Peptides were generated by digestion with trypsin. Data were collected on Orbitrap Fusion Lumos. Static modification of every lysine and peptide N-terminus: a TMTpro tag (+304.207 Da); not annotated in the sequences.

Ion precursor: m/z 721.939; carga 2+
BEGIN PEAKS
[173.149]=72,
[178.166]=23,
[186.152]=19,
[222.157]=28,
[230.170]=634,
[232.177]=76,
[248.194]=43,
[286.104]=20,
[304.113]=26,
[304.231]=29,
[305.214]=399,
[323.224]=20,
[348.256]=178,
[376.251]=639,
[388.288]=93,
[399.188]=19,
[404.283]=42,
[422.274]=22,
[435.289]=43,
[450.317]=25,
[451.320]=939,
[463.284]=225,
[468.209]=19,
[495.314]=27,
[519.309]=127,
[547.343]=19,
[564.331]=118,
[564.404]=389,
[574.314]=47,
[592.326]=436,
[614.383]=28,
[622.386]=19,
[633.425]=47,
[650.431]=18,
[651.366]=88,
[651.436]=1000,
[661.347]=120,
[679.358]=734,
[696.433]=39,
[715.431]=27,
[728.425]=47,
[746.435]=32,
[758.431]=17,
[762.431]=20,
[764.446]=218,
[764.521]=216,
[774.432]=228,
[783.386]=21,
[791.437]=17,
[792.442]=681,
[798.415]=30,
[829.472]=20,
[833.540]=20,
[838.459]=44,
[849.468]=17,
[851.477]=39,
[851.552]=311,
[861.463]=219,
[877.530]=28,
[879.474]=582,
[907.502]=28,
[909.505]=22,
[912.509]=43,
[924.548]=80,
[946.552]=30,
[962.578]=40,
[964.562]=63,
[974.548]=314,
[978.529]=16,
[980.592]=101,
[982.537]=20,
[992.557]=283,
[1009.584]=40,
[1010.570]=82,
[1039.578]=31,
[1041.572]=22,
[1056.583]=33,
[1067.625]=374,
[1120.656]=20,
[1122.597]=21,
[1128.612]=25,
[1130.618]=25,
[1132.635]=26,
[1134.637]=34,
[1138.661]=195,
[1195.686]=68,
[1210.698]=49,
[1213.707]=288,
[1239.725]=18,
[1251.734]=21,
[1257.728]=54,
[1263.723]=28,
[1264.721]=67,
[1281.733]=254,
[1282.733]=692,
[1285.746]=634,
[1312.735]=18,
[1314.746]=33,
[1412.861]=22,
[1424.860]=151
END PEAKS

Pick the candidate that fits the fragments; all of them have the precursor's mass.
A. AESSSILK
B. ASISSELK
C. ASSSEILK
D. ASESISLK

Answer: D, ASESISLK.

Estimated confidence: 0.99
Identified fragments: y3 = 651.436; y1 = 451.320; b4 = 679.358; b5 = 792.442; b1 = 376.251; b6 = 879.474; b3 = 592.326; whole tag = 305.214; y2 = 564.404; y7 = 1067.625; b7-18 = 974.548; y5 = 851.552; b7 = 992.557; b5-18 = 774.432; b2 = 463.284; b6-18 = 861.463; a5 = 764.446; y4 = 764.521; a1 = 348.256; b4-18 = 661.347; a3 = 564.331; y6 = 980.592; a4 = 651.366; a7 = 964.562; y3-18 = 633.425; b3-18 = 574.314; a2 = 435.289; y6-18 = 962.578; a6 = 851.477; internal SES = 304.113; y5-18 = 833.540; internal SES-18 = 286.104